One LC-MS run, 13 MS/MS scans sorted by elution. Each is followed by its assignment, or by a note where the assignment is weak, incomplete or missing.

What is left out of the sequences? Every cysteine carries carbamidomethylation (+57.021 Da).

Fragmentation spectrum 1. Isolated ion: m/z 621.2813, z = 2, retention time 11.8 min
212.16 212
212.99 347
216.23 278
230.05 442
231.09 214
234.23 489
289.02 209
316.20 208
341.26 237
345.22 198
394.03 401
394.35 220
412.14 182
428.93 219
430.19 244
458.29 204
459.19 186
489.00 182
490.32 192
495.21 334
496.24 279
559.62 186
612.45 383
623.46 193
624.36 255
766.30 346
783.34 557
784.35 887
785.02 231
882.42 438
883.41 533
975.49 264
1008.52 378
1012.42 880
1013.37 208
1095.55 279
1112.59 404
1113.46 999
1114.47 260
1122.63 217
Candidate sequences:
* KTEVCQ(deam)TCSK, 0.95
Explained peaks:
234.23: y2 +SK
394.03: y3 +C
495.21: y4 +T
624.36: y5 +Q(deam)
784.35: y6 +C
883.41: y7 +V
1012.42: y8 +E
1113.46: y9 +T
230.05: b2 +KT
458.29: b4 +EV
1008.52: b8
1095.55: b9 +S
216.23: y2-18
212.16: b2-18
341.26: b3-18
430.19: a4
612.45: parent-18^2+
1013.37: y8 isotope
1114.47: y9 isotope

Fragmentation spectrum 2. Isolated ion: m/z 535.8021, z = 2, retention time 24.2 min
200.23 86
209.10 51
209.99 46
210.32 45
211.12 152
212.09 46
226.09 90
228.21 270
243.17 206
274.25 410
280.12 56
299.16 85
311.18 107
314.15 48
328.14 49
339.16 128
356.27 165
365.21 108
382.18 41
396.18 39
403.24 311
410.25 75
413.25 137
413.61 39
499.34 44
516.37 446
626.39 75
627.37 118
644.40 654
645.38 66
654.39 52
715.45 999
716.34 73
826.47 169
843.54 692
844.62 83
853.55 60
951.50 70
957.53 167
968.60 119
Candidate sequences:
* LNQAQIEVR, 0.99
Explained peaks:
274.25: y2 +VR
403.24: y3 +E
516.37: y4 +I
644.40: y5 +Q
715.45: y6 +A
843.54: y7 +Q
957.53: y8 +N
228.21: b2 +LN
356.27: b3 +Q
499.34: y4-17
626.39: y5-18
627.37: y5-17
826.47: y7-17
413.25: y7-18^2+
211.12: b2-17
339.16: b3-17
410.25: b4-17
200.23: a2
328.14: a3
645.38: y5 isotope
716.34: y6 isotope
844.62: y7 isotope

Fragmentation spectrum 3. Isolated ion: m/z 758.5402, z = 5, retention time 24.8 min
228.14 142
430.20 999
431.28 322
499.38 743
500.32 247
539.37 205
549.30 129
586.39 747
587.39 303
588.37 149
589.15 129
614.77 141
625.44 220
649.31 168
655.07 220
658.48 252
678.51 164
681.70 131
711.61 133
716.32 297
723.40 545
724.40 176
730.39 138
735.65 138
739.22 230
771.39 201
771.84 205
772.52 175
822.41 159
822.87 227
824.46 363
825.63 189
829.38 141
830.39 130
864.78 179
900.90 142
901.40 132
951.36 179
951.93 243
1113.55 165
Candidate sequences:
* ARSDPTHQHRHS(ph)GGHFTAAVQAMDCETHSPQVR, 0.55
* ARS(ph)DPTHQHRHSGGHFTAAVQAMDCETHSPQVR, 0.15
* ARSDPT(ph)HQHRHSGGHFTAAVQAMDCETHSPQVR, 0.05
Localization is not certain.
Explained peaks (first sequence):
499.38: y4
586.39: y5 +S
723.40: y6 +H
824.46: y7 +T
1113.55: y9 +CE
614.77: y10^2+ +D
829.38: y14^2+
900.90: y16^2+ +AA
951.36: y17^2+ +T
228.14: b2 +AR
430.20: b4 +SD
822.41: b15-98^2+
739.22: parent-98^5+
431.28: b4 isotope
500.32: y4 isotope
587.39: y5 isotope
724.40: y6 isotope
825.63: y7 isotope

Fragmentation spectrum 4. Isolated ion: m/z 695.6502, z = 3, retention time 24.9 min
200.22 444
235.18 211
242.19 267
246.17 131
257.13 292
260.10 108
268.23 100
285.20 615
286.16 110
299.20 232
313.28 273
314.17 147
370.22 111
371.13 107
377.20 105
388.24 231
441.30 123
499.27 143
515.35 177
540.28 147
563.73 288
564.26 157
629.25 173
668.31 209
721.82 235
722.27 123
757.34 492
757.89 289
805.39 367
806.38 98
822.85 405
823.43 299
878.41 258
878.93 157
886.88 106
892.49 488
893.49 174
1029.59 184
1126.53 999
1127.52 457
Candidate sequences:
* AAGLQMAGQMPHSHQYSDR, 0.99
Explained peaks:
377.20: y3 +SDR
540.28: y4 +Y
668.31: y5 +Q
805.39: y6 +H
892.49: y7 +S
1029.59: y8 +H
515.35: y8^2+
1126.53: y9 +P
563.73: y9^2+
721.82: y12^2+ +GQM
757.34: y13^2+ +A
822.85: y14^2+ +M
886.88: y15^2+ +Q
200.22: b3 +AAG
313.28: b4 +L
441.30: b5 +Q
806.38: y6 isotope
893.49: y7 isotope
1127.52: y9 isotope

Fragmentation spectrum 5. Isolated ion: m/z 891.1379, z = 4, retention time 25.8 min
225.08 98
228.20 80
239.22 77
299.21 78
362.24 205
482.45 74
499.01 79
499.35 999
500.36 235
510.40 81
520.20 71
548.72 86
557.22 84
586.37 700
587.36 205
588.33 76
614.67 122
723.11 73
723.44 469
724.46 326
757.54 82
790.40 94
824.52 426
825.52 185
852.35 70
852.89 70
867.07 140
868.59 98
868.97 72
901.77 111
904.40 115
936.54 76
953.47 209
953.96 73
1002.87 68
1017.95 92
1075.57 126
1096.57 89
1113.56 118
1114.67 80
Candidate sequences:
* S(ph)DPTHQHRHSGGHFTAAVQAMDCETHSPQVR, 0.50
* SDPTHQHRHS(ph)GGHFTAAVQAMDCETHSPQVR, 0.30
Localization is not certain.
Explained peaks (first sequence):
499.35: y4
586.37: y5 +S
723.44: y6 +H
824.52: y7 +T
953.47: y8 +E
1113.56: y9 +C
557.22: y9^2+
482.45: y4-17
936.54: y8-17
1096.57: y9-17
868.59: b16-98^2+
904.40: b17-98^2+
1017.95: b19-98^2+
362.24: y6^2+ or b3-18
867.07: parent-98^4+
500.36: y4 isotope
587.36: y5 isotope
825.52: y7 isotope
1114.67: y9 isotope

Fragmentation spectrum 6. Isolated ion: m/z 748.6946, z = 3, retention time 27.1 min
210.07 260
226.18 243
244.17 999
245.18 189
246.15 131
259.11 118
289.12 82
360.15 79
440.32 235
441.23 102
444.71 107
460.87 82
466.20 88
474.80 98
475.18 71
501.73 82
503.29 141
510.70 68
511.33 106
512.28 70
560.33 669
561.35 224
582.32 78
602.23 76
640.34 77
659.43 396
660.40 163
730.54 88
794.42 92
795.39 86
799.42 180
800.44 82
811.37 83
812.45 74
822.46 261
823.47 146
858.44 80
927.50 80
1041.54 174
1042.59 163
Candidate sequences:
* (carb)-QSPFHGNHAAINQCQAPVPK, 0.90
Explained peaks:
244.17: y2 +PK
440.32: y4 +PV
511.33: y5 +A
799.42: y7 +CQ
927.50: y8 +Q
1041.54: y9 +N
259.11: b2 +(carb)-QS
503.29: b4 +PF
640.34: b5 +H
811.37: b7 +GN
474.80: b8^2+ +H
510.70: b9^2+ +A
659.43: b12^2+ +AIN
226.18: y2-18
858.44: b15-18^2+
800.44: y7 isotope

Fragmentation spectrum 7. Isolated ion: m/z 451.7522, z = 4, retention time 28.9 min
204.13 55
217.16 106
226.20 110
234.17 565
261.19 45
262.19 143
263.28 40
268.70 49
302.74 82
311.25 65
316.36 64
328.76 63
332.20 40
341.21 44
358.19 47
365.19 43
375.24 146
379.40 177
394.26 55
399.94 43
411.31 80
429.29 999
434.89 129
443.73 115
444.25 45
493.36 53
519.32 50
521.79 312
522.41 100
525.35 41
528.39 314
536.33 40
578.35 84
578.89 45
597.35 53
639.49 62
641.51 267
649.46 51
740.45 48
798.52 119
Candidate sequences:
* (carb)-KLHNILGVETGGPGGRR, 0.35
Explained peaks:
328.76: y7^2+
379.40: y8^2+ +T
443.73: y9^2+ +E
493.36: y10^2+ +V
521.79: y11^2+ +G
578.35: y12^2+ +L
536.33: b4
268.70: b4^2+
649.46: b5 +I
525.35: y5-17
434.89: y9-18^2+
519.32: b4-17
394.26: a3

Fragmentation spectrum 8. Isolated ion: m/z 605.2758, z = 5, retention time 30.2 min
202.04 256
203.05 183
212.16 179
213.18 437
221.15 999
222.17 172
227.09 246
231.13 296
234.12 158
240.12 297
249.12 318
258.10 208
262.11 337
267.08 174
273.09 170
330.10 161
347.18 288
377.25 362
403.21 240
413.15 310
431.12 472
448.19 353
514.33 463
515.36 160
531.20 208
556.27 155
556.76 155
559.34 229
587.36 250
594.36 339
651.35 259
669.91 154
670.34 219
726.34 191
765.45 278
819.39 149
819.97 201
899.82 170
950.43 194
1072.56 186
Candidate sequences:
* ETW(diox)QQGNTFTCSVLHEGLHNHHTEK, 0.40
Explained peaks:
377.25: y3 +TEK
514.33: y4 +H
651.35: y5 +H
765.45: y6 +N
1072.56: y9 +GLH
669.91: y11^2+ +HE
726.34: y12^2+ +L
819.39: y14^2+ +SV
899.82: y15^2+ +C
950.43: y16^2+ +T
231.13: b2 +ET
213.18: b2-18
431.12: b3-18
559.34: b4-18
258.10: y2-18 or y4^2+
515.36: y4 isotope

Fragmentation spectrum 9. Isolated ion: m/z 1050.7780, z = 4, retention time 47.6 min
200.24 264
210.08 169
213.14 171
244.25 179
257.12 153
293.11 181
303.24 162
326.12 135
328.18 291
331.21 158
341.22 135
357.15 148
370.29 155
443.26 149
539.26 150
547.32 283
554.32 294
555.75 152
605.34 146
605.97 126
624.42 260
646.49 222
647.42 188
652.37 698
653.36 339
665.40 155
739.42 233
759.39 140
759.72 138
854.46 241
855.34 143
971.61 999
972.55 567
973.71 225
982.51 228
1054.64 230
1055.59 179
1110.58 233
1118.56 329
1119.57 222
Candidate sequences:
* (carb)-RQPNISDQQVSALSYSDQIQQPLTNQVM(ox)PDIVMLQR, 0.40
Explained peaks:
303.24: y2 +QR
547.32: y4 +ML
646.49: y5 +V
759.39: y6 +I
971.61: y8 +PD
1118.56: y9 +M(ox)
200.24: b1 +(carb)-R
328.18: b2 +Q
213.14: b3^2+ +P
539.26: b4 +N
652.37: b5 +I
739.42: b6 +S
370.29: b6^2+
854.46: b7 +D
982.51: b8 +Q
1110.58: b9 +Q
555.75: b9^2+
605.34: b10^2+ +V
624.42: a5
653.36: b5 isotope
855.34: b7 isotope
972.55: y8 isotope
1119.57: y9 isotope

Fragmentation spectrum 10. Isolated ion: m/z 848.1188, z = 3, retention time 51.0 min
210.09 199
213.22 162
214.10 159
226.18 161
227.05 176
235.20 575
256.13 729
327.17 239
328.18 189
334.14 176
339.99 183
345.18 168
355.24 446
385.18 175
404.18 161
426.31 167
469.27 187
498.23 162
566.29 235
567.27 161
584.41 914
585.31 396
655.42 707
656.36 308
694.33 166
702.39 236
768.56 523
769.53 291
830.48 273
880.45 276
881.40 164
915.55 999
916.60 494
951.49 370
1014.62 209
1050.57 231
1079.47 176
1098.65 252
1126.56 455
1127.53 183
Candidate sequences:
* (carb)-VLVNLNHPPEEENVFLAPQLAR, 0.40
Explained peaks:
584.41: y5
655.42: y6 +A
768.56: y7 +L
915.55: y8 +F
1014.62: y9 +V
694.33: y12^2+ +EEN
256.13: b2 +(carb)-VL
355.24: b3 +V
469.27: b4 +N
566.29: y5-18
327.17: a3
585.31: y5 isotope
656.36: y6 isotope
769.53: y7 isotope
916.60: y8 isotope

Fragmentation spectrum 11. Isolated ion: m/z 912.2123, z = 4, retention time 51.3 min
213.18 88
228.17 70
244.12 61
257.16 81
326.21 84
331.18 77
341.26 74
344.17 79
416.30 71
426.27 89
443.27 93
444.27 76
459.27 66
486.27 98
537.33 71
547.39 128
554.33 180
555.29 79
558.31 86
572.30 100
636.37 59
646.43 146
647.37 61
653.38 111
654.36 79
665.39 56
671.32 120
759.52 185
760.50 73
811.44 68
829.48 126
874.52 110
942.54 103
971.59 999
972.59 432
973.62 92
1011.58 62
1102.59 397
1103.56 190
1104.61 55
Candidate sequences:
* ISDQQVSALSYSDQIQQPLTNQVMPDIVMLQR, 0.90
Explained peaks:
416.30: y3 +LQR
547.39: y4 +M
646.43: y5 +V
759.52: y6 +I
874.52: y7 +D
971.59: y8 +P
486.27: y8^2+
1102.59: y9 +M
665.39: y11^2+ +QV
444.27: b4
572.30: b5 +Q
671.32: b6 +V
829.48: b8 +SA
942.54: b9 +L
426.27: b4-18
554.33: b5-18
653.38: b6-18
811.44: b8-18
1011.58: b10-18
647.37: y5 isotope
760.50: y6 isotope
972.59: y8 isotope
1103.56: y9 isotope

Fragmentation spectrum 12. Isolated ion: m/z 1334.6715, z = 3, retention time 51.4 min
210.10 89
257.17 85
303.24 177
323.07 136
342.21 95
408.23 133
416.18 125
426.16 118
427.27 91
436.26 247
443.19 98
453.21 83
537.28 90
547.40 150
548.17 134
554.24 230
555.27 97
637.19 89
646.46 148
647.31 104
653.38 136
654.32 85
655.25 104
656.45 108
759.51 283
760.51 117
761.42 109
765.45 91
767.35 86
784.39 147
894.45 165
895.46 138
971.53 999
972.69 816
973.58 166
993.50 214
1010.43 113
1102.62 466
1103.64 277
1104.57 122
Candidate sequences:
* QPNISDQQVSALSYSDQIQQP(ox)LTNQVMPDIVMLQR via the M+1 peak, 0.50
* QPNISDQQVSALSYSDQIQQPLTNQVM(ox)PDIVMLQR via the M+1 peak, 0.35
Localization is not certain.
Explained peaks (first sequence):
303.24: y2 +QR
416.18: y3 +L
547.40: y4 +M
646.46: y5 +V
759.51: y6 +I
971.53: y8 +PD
1102.62: y9 +M
453.21: b4
655.25: b6 +SD
1010.43: b9 +QQV
436.26: b4-17
765.45: b7-18
894.45: b8-17
993.50: b9-17
760.51: y6 isotope
1103.64: y9 isotope

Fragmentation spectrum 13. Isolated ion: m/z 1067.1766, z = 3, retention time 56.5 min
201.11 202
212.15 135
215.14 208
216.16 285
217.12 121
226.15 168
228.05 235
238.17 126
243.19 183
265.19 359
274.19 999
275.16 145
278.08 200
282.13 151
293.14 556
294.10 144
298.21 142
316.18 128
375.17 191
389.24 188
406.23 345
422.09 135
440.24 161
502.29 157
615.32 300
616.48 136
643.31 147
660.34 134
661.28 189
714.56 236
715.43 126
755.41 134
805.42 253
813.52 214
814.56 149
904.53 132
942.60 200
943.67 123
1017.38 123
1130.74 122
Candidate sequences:
* LCWNKQDPNYLATMAM(ox)DGMEVVILDVR via the M+1 peak, 0.45
* LCWNKQDPNYLATM(ox)AMDGMEVVILDVR via the M+1 peak, 0.35
Localization is not certain.
Explained peaks (first sequence):
274.19: y2 +VR
389.24: y3 +D
502.29: y4 +L
615.32: y5 +I
714.56: y6 +V
813.52: y7 +V
942.60: y8 +E
1130.74: y10 +GM
660.34: b10^2+
616.48: y5 isotope
715.43: y6 isotope
943.67: y8 isotope

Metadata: This one is from Homo sapiens. Sample conditions: method: Orbitrap Fusion Lumos, label-free. The proteins were cleaved with trypsin. The technique used to fragment the peptides was HCD. The fragment scans are low resolution (about ±0.5 m/z).